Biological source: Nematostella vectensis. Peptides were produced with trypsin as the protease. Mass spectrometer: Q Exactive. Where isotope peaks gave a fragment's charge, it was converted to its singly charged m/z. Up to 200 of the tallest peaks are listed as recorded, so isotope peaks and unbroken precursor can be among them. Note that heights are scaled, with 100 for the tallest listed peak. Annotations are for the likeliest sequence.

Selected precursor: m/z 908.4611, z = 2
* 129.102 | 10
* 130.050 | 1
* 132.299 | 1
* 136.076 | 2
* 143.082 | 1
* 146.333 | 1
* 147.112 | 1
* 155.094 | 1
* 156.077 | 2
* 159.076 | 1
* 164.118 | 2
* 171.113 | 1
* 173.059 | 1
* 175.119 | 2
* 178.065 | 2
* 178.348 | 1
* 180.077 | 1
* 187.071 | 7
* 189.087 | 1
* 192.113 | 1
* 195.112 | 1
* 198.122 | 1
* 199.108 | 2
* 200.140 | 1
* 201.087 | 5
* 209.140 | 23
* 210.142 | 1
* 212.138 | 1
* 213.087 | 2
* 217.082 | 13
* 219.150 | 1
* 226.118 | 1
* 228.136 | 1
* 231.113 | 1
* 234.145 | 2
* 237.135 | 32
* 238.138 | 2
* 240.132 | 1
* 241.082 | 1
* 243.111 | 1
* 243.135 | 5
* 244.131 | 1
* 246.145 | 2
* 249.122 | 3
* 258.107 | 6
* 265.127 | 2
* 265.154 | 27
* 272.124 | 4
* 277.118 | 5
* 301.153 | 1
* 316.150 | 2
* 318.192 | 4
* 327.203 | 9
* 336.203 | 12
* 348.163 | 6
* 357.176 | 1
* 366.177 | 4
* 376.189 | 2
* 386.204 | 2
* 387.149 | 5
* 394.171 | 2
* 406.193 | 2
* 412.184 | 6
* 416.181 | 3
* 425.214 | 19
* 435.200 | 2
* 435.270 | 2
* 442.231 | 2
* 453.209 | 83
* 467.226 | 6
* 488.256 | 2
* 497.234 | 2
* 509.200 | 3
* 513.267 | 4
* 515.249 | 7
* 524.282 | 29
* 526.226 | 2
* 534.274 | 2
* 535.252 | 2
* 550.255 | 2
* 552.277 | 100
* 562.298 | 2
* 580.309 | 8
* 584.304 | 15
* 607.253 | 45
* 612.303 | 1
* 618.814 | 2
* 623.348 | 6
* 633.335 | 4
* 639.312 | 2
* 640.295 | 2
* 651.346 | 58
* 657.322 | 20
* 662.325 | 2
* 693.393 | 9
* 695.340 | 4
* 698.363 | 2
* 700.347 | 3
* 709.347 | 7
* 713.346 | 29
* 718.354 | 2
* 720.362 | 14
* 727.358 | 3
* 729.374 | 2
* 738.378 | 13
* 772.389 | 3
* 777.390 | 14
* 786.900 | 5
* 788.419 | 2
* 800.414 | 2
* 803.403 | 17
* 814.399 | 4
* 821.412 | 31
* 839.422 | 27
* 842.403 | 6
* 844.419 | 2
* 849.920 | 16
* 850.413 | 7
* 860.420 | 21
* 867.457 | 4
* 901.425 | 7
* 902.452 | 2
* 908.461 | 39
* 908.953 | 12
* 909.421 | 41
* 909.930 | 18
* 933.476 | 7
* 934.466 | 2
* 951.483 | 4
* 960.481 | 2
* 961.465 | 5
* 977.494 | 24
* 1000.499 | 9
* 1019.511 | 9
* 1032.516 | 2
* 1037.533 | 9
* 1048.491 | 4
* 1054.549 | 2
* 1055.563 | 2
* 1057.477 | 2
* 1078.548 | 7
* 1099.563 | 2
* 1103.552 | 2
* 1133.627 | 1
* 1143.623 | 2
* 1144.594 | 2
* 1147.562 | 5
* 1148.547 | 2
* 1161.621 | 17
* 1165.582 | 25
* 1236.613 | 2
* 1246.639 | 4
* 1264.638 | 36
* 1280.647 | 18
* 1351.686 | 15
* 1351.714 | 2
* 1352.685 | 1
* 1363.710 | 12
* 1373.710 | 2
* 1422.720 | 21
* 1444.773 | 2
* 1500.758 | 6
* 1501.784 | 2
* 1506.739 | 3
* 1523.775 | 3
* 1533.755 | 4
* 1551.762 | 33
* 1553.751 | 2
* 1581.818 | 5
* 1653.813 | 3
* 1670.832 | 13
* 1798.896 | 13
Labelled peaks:
- y2, 265.154
- y9, 977.494
- y10, 1078.548
- y11, 1165.582
- y12, 1264.638
- y13, 1363.710
- y14, 1500.758
- b2, 217.082
- b3, 316.150
- b4, 453.209
- b5, 552.277
- b6, 651.346
- b7, 738.378
- b8, 839.422
- b10, 1037.533
- b12, 1280.647
- b13, 1351.686
- b14, 1422.720
- b15, 1551.762
- b16(2+), 849.920
- y3-18, 376.189
- y11-18, 1147.562
- y11-17, 1148.547
- y12-18, 1246.639
- y15-18, 1581.818
- b4-18, 435.200
- b6-18, 633.335
- b7-18, 720.362
- b8-18, 821.412
- b10-18, 1019.511
- b15-18, 1533.755
- a2, 189.087
- a4, 425.214
- a5, 524.282
- a6, 623.348
- a15, 1523.775
- precursor(2+), 908.461
- int AA, 143.082
- int DA-28, 159.076
- int TP-28, 171.113
- int DA, 187.071
- int TP, 199.108
- int AE, 201.087
- int VH-28, 209.140
- int VH, 237.135
- int KD, 244.131
- int EF-28, 249.122
- int DAA, 258.107
- int AAE, 272.124
- int EF, 277.118
- int PTK, 327.203
- int VHV, 336.203
- int EVH-18, 348.163
- int EVH, 366.177
- int KDAA, 386.204
- int DAAE, 387.149
- int VHVV, 435.270
- int PTKD, 442.231
- int PTKDA, 513.267
- int PTKDAA, 584.304
- int VH-28+i, 210.142
- int VH+i, 238.138
- b13+i, 1352.685
Sequences that fit:
  SEVHVVSTPTKDAAEFV [99%]
Modifications: none
Theoretical neutral mass: 1814.9050 Da
Error: +1.4 ppm
Bond coverage: 13 of 16
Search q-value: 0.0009
Protein: Vitellogenin (NEMVEDRAFT_v1g205229, A7S177)
Position in protein: 1104-1120
Taxon: Nematostella vectensis